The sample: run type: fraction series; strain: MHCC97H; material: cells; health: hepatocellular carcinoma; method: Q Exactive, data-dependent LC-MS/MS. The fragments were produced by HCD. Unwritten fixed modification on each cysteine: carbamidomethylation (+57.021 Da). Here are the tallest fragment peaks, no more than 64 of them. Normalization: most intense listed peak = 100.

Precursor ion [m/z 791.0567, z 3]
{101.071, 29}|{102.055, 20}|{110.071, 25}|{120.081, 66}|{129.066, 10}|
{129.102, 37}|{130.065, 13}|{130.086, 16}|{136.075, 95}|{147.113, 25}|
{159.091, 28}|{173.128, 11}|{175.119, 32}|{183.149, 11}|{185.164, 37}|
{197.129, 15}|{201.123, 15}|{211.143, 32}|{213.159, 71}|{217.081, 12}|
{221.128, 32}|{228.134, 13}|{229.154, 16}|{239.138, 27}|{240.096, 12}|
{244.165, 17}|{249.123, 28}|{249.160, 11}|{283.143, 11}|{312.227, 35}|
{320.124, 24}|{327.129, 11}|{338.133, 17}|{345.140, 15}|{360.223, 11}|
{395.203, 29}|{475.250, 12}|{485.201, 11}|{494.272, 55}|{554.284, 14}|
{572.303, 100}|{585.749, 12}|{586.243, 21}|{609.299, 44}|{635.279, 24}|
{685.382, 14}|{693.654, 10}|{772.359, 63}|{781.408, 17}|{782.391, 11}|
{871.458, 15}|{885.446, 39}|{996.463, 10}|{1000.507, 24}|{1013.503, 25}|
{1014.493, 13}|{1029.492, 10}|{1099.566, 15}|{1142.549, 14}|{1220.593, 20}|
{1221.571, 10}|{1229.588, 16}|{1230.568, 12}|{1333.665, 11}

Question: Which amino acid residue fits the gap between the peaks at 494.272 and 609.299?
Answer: Taking the difference yields 115.027, in agreement with aspartate (D), residue mass 115.027.

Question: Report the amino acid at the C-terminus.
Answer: The residue is arginine (R).

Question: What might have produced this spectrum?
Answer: VLVIGCGNSELSEQLYDVGYR, 99%

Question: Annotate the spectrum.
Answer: 175.119: y_1, 395.203: y_3, 494.272: y_4, 609.299: y_5, 772.359: y_6, 885.446: y_7, 1013.503: y_8, 1142.549: y_9, 1229.588: y_10, 213.159: b_2, 312.227: b_3, 1029.492: b_10, 185.164: a_2, 327.129: int SEQ-H2O, 345.140: int SEQ, 101.071: imm Q, 102.055: imm E, 136.075: imm Y